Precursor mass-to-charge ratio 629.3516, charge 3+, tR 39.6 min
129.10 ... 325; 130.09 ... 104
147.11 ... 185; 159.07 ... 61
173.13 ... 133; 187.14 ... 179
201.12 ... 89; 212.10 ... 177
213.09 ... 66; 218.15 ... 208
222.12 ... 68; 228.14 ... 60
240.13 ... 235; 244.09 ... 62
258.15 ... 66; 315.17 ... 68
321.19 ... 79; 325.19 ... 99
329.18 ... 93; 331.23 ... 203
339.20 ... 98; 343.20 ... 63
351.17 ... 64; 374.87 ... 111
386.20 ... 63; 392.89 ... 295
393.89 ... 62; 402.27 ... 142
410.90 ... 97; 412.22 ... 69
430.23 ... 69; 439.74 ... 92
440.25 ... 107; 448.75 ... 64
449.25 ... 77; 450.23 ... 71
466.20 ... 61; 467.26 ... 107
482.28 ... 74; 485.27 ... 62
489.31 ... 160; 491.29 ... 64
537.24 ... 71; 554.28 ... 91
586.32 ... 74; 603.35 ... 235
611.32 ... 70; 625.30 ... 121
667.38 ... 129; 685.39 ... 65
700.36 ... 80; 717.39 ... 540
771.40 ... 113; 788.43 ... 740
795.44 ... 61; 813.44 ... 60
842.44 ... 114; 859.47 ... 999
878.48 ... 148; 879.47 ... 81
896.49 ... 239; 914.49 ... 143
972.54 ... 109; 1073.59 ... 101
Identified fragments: 147.11 (y1), 218.15 (y2), 331.23 (y3), 402.27 (y4), 489.31 (y5), 603.35 (y6), 717.39 (y7), 788.43 (y8), 859.47 (y9), 430.23 (y9++), 972.54 (y10), 1073.59 (y11), 258.15 (b2), 485.27 (b4), 685.39 (b6), 343.20 (b6++), 813.44 (b7), 914.49 (b8), 129.10 (y1-H2O), 130.09 (y1-NH3), 201.12 (y2-NH3), 586.32 (y6-NH3), 700.36 (y7-NH3), 771.40 (y8-NH3), 386.20 (y8-NH3++), 842.44 (y9-NH3), 240.13 (b2-H2O), 339.20 (b3-H2O), 467.26 (b4-H2O), 667.38 (b6-H2O), 795.44 (b7-H2O), 896.49 (b8-H2O), 448.75 (b8-H2O++), 228.14 (int(VQ)), 315.17 (int(VQS)), 329.18 (int(QSL))
Assignment: EKVQSLQTLAANNSALAK
Estimated probability: 99%
Close rivals: none found
Monoisotopic mass: 1885.0269 Da | Intensity explained: 69% | Precursor neutral mass: 1885.033 Da | Order taken from the database: E1-K2, V3-Q4, S5-L6

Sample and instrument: Species sampled: Homo sapiens. Proteolysis: trypsin. Ion dissociation was performed by HCD.